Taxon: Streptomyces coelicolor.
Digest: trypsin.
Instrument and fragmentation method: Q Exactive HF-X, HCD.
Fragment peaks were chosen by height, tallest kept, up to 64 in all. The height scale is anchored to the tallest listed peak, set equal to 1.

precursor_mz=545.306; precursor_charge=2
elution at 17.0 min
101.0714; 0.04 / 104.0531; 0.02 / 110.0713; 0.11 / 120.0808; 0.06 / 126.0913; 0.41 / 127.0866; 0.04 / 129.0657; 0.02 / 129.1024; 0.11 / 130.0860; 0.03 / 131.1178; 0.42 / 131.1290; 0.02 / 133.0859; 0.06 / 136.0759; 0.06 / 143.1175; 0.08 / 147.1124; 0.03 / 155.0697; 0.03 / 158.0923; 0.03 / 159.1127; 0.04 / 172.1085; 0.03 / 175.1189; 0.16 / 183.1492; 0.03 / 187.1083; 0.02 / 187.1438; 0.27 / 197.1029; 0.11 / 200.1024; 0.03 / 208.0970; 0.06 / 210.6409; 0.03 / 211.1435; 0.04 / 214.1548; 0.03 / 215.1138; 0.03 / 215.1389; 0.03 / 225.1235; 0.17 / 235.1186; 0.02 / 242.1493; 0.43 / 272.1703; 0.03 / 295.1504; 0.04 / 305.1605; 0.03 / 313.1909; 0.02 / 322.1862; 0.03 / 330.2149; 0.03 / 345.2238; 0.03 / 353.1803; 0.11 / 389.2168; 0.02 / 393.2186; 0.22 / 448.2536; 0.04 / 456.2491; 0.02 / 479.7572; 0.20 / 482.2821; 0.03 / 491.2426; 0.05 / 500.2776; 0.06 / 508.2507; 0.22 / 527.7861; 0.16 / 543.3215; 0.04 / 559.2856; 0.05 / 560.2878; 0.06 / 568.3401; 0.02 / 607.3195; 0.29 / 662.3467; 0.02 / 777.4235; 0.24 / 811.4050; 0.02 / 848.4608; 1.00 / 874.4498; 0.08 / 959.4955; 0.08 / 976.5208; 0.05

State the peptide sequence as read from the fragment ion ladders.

With m/z 545.306 and charge 2+, the precursor has a neutral mass of 1088.597 Da.

y ladder, starting at 19.018 for water plus a proton, read from the C-terminus:
y1 175.1189: +156.1011 = R
y2 322.1862: +147.0673 = F
y ion 508.2507: +186.0645 = a gap that could be W, or A + D, or E + G
y ion 607.3195: +99.0688 = V
y ion 777.4235: +170.1040 = a gap that could be A + V, or G + L/I
y ion 848.4608: +71.0373 = A
y ion 976.5208: +128.0600 = Q
Difference between MH+ and the last y ion: 113.08 = L/I

Result: LQA<gap 170.1040>V<gap 186.0645>FR, incomplete where a mass is shown. Each L may be isoleucine.

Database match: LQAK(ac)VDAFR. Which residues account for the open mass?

170.1040: K(ac), 170.106 by calculation
186.0645: DA, 186.064 by calculation
Total: 1088.598 Da calculated, 1088.597 Da from the precursor.

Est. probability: 99%
Interpreted peaks:
101.0714: Imm-Q
120.0808: Imm-F
126.0913: Imm-K(ac)-17
143.1175: Imm-K(ac)
158.0923: y1-17
172.1085: QA-28 internal
175.1189: y1
200.1024: QA internal
214.1548: a2
225.1235: b2-17
242.1493: b2
305.1605: y2-17
322.1862: y2
389.2168: y6^2
479.7572: y8-18^2
508.2507: y4
607.3195: y5
777.4235: y6
848.4608: y7
959.4955: y8-17
976.5208: y8